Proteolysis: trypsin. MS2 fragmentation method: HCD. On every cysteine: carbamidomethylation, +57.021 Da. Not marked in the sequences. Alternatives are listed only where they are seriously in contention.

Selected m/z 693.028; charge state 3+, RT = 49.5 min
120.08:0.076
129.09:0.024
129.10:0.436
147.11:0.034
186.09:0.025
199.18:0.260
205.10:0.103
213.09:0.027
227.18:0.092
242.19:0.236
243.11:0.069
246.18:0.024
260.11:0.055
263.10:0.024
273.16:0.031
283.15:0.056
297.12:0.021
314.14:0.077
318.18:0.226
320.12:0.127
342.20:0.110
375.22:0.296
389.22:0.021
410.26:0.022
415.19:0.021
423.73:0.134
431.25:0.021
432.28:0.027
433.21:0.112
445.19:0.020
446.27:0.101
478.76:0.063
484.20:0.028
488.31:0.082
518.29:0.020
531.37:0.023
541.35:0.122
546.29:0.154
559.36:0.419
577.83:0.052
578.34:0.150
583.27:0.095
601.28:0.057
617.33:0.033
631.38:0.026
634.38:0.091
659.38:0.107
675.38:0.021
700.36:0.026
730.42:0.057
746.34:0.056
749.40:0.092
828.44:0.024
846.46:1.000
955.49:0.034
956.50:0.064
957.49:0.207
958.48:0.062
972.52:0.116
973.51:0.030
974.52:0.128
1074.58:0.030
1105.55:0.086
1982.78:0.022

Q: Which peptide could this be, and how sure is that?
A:
#1 LIDFGIANQMQPDTTSVVK - 99%

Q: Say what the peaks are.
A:
| m/z | ion |
|---|---|
| 120.08 | imm F |
| 129.10 | y1-H2O |
| 147.11 | y1 |
| 186.09 | internal-AN |
| 199.18 | a2 |
| 205.10 | internal-FG |
| 213.09 | internal-PD |
| 227.18 | b2 |
| 243.11 | internal-NQ |
| 246.18 | y2 |
| 260.11 | internal-QM |
| 263.10 | internal-DF |
| 318.18 | internal-FGI |
| 320.12 | internal-DFG |
| 342.20 | b3 |
| 389.22 | internal-FGIA |
| 423.73 | y8++ |
| 432.28 | y4 |
| 433.21 | internal-IDFG |
| 445.19 | internal-ANQM |
| 478.76 | y9-H2O++ |
| 546.29 | b5 |
| 631.38 | a6 |
| 634.38 | y6 |
| 659.38 | b6 |
| 730.42 | b7 |
| 749.40 | y7 |
| 828.44 | y8-H2O |
| 846.46 | y8 |
| 955.49 | b9-NH3 |
| 956.50 | y9-H2O |
| 957.49 | y9-NH3 |
| 972.52 | b9 |
| 974.52 | y9 |
| 1105.55 | y10 |

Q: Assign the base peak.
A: m/z 846.46 corresponds to y8, i.e. the last 8 residues (PDTTSVVK), charge 1+.

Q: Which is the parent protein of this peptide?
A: Dual specificity protein kinase TTK (TTK, P33981), residues 662 to 680.